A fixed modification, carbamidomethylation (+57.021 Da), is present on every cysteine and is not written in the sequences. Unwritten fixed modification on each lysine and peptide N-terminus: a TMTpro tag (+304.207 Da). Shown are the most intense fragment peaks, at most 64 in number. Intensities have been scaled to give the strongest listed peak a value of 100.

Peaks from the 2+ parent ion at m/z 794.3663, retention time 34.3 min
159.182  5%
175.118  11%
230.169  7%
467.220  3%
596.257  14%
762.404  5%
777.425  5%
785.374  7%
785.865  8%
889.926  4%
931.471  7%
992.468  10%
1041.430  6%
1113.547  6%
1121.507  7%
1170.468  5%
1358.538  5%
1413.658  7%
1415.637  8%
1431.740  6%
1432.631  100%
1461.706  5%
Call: LESENDEYER (confidence 99%)
Modifications: only the fixed ones
Chemical formula: C60[13C]7H103N15[15N]2O27
Precursor mass error: -12.9 ppm
Cleavages seen: 5 of 9
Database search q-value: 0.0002
From protein: Pre-mRNA-processing factor 6 (PRPF6, O94906)
Taxon: Homo sapiens
Precursor neutral mass: 1586.718 Da
Annotation:
175.118: y1
467.220: y3
596.257: y4
1041.430: y8
1170.468: y9
992.468: b6
1121.507: b7
1413.658: b9
785.374: precursor-H2O²⁺
785.865: precursor-NH3²⁺

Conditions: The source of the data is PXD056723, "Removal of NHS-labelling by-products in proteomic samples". The study's record names Homo sapiens and Bos taurus. Recorded for this sample: strain: Expi293; material: cell line tryptic peptides; treatment: Tris quench. Proteolytic enzyme: trypsin. MS2 spectra: HCD, acquired on Orbitrap Ascend.